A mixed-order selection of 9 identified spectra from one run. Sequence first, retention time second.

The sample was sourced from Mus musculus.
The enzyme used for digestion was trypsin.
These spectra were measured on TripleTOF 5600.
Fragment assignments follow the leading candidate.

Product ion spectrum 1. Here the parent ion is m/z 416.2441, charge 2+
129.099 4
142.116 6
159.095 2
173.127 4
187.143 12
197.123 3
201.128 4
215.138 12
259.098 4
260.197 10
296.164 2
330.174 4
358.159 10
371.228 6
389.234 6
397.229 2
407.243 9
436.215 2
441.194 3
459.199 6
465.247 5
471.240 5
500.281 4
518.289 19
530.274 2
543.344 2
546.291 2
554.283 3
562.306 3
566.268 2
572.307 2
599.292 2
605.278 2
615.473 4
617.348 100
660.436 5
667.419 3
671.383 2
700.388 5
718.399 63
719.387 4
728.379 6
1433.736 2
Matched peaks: 260.20 [y2 +LK]; 389.23 [y3 +E]; 518.29 [y4 +E]; 617.35 [y5 +V]; 718.40 [y6 +T]; 215.14 [b2 +LT]; 371.23 [y3-18]; 500.28 [y4-18]; 700.39 [y6-18]; 554.28 [b5-18]; 187.14 [a2]; 407.24 [p-18^2]; 358.16 [internal VEE]
Shortlist:
- LTVEELK | 99%
Retention time: 29.3 min

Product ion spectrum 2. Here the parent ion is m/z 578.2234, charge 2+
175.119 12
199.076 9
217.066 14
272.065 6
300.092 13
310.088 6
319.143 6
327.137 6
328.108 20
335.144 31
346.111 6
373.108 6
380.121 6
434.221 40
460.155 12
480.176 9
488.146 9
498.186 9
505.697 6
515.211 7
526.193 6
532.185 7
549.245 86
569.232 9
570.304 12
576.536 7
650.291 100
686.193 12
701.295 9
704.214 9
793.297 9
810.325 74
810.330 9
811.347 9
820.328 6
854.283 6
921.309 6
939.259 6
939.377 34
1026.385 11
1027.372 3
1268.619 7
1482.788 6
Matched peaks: 175.12 [y1 +R]; 335.14 [y2 +C(cam)]; 434.22 [y3 +V]; 549.25 [y4 +D]; 650.29 [y5 +T]; 810.33 [y6 +C(cam)]; 939.38 [y7 +E]; 1026.39 [y8 +S]; 793.30 [y6-17]; 328.11 [b3-18]; 488.15 [b4-18]; 704.21 [b6-18]
Shortlist:
- ESEC(cam)TDVC(cam)R | 99%
Retention time: 14.0 min

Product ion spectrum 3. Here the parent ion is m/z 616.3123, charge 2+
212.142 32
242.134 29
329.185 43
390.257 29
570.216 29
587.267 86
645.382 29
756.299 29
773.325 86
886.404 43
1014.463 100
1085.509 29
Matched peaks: 645.38 [y5]; 773.33 [b6]; 886.40 [b7 +L]; 1014.46 [b8 +Q]; 1085.51 [b9 +A]; 329.19 [y3-17]; 570.22 [b5-17]; 756.30 [b6-17]
Shortlist:
- RNNSDWLQAK | 99%
Retention time: 21.8 min

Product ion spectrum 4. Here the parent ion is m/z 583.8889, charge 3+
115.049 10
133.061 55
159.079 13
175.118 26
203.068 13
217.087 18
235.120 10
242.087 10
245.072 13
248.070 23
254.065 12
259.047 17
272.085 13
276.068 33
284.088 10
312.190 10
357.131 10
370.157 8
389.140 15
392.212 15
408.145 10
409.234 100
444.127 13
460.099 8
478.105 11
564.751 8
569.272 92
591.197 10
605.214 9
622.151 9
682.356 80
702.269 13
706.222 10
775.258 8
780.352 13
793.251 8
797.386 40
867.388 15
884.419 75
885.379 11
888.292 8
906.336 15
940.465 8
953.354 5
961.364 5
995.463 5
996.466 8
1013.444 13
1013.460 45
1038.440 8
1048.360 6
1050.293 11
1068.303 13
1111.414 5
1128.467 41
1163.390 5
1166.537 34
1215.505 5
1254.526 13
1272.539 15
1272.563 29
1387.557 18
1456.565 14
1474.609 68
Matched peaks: 175.12 [y1 +R]; 409.23 [y3 +PH]; 569.27 [y4 +C(cam)]; 682.36 [y5 +L]; 797.39 [y6 +D]; 884.42 [y7 +S]; 1013.44 [y8 +E]; 1128.47 [y9 +D]; 564.75 [y9^2]; 1215.51 [y10 +S]; 1272.54 [y11 +G]; 1387.56 [y12 +D]; 1474.61 [y13 +S]; 276.07 [b2 +DC(cam)]; 1068.30 [b10]; 392.21 [y3-17]; 780.35 [y6-17]; 867.39 [y7-17]; 995.46 [y8-18]; 1254.53 [y11-18]; 1456.57 [y13-18]; 1050.29 [b10-18]; 1163.39 [b11-18]; 248.07 [a2]; 203.07 [internal SD]; 235.12 [internal PH]
Shortlist:
- DC(cam)SDGSDESDLC(cam)PHR | 99%
Retention time: 22.0 min

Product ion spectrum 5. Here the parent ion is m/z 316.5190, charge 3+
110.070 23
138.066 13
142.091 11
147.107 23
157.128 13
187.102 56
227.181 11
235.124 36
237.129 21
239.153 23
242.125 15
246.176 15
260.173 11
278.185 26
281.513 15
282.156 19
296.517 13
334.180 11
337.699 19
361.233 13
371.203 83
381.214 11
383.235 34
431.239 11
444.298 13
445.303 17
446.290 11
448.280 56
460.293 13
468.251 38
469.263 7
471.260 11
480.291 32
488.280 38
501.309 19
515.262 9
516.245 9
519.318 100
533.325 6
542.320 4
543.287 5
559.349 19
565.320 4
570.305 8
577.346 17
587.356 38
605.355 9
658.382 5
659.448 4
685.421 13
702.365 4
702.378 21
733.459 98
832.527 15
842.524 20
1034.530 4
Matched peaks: 383.24 [y3 +HVK]; 480.29 [y4 +P]; 577.35 [y5 +P]; 733.46 [y6 +R]; 832.53 [y7 +V]; 371.20 [b3 +DVR]; 468.25 [b4 +P]; 565.32 [b5 +P]; 702.37 [b6 +H]; 431.24 [internal PPHV]; 110.07 [imm. H]
Shortlist:
- DVRPPHVK | 99%
Retention time: 13.5 min

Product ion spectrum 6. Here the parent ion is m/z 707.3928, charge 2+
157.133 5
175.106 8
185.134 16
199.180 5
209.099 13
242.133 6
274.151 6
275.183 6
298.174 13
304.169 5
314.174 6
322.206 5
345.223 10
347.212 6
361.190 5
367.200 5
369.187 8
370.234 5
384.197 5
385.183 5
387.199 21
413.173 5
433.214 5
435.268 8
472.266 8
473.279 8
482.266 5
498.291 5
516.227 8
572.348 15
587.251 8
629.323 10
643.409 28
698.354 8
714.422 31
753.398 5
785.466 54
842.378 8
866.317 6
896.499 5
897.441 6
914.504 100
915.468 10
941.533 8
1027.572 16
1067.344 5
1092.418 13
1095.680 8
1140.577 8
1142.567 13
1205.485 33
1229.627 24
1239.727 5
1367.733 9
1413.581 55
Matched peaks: 345.22 [y3 +AVR]; 473.28 [y4 +Q]; 572.35 [y5 +V]; 714.42 [y7 +AA]; 785.47 [y8 +A]; 914.50 [y9 +E]; 1027.57 [y10 +I]; 1229.63 [y12 +SD]; 629.32 [b6]; 1140.58 [b12]; 896.50 [y9-18]; 482.27 [b5-18]; 157.13 [a2]
Shortlist:
- LASDIEAAAVQAVR | 99%
Retention time: 47.1 min

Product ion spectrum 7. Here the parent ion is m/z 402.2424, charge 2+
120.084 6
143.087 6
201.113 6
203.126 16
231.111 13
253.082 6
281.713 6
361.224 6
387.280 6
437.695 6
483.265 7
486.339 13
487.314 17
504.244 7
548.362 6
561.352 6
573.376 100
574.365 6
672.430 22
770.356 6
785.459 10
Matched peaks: 486.34 [y4]; 573.38 [y5 +S]; 672.43 [y6 +V]
Shortlist:
- MVSVLVR | 98%
Retention time: 31.9 min

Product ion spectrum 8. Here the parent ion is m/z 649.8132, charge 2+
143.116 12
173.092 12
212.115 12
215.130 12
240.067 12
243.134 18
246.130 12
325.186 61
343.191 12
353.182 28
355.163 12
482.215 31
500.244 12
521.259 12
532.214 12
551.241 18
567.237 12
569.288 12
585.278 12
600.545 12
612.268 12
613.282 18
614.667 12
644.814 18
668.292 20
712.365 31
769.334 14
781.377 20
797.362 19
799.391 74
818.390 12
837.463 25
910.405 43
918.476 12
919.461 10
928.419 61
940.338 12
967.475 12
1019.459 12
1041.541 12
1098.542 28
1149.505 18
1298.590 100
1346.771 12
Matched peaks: 613.28 [y5]; 712.37 [y6 +V]; 799.39 [y7 +S]; 928.42 [y8 +E]; 1041.54 [y9 +I]; 521.26 [y9^2]; 1098.54 [y10 +G]; 500.24 [b5]; 243.13 [y2-18]; 781.38 [y7-18]; 353.18 [b4-18]; 482.22 [b5-18]; 1149.51 [b11-18]; 173.09 [a2]
Shortlist:
- EAGIESVNHTEL | 99%
Retention time: 34.4 min

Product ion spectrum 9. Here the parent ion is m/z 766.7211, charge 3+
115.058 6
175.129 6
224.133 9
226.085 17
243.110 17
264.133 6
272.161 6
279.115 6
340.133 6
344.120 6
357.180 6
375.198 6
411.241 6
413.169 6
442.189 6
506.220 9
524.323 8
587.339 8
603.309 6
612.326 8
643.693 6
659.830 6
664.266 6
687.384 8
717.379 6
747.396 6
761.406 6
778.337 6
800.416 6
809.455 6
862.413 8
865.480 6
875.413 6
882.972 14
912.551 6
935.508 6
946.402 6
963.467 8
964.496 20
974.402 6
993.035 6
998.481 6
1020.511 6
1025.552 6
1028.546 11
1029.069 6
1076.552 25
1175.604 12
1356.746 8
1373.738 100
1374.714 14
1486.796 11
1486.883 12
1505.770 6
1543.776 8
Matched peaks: 506.22 [y4]; 747.40 [y6 +IK]; 862.41 [y7 +D]; 963.47 [y8 +T]; 1076.55 [y9 +I]; 1175.60 [y10 +V]; 1373.74 [y12 +PT]; 1486.80 [y13 +L]; 882.97 [y15^2 +FM]; 964.50 [y16^2 +Y]; 243.11 [b2 +NQ]; 800.42 [y14-18^2]; 226.09 [b2-17]; 664.27 [b6-17]; 279.12 [internal FM]
Shortlist:
- NQAGYFMLPTVITDIKDESR | 99%
Retention time: 63.7 min